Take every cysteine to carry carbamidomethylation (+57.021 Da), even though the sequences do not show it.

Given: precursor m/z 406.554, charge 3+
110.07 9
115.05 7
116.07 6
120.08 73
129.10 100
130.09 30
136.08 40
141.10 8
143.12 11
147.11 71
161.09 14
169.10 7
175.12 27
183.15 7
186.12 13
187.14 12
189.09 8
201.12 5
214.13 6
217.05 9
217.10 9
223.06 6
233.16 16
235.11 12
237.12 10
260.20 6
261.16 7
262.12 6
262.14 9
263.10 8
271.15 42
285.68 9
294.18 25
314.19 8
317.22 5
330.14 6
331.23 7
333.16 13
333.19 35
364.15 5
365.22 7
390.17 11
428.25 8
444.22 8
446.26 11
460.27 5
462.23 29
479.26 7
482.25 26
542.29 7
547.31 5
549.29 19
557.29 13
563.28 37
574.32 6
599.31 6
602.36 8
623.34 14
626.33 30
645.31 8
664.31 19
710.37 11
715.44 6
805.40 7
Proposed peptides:
1. LGK(+114.04)EITEGTR (prob. 0.99)
PTMs: a diglycine remnant of ubiquitin on K3
Elemental formula: C50H88N16O19
Bond coverage: 6 of 9
Species: Phaffia rhodozyma
Neutral mass: 1216.640 Da
Assignments: a2 (143.12), y1 (175.12), y3 (333.19), y4-H2O (444.22), y4 (462.23), b4 (542.29), y5 (563.28), y7 (805.40)
Probable second peptide in the scan: RGGPNYQEGLK/3 at m/z 406.88, with y1 (147.11), b2 (214.13), y2 (260.20), b3 (271.15), y3 (317.22), y4 (446.26), b5 (482.25), y5 (574.32), b6 (645.31)

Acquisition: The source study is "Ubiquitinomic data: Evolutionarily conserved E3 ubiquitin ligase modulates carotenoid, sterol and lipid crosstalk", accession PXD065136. The origin of the sample is Phaffia rhodozyma. Conditions of this sample: strain: CBS 6938; material: cells; time: 12 h culture; extract: K-ε-GG ubiquitin remnant peptide enrichment. Proteins were subjected to digestion with trypsin. The measurements used Q Exactive HF-X as the mass spectrometer and HCD for fragmentation.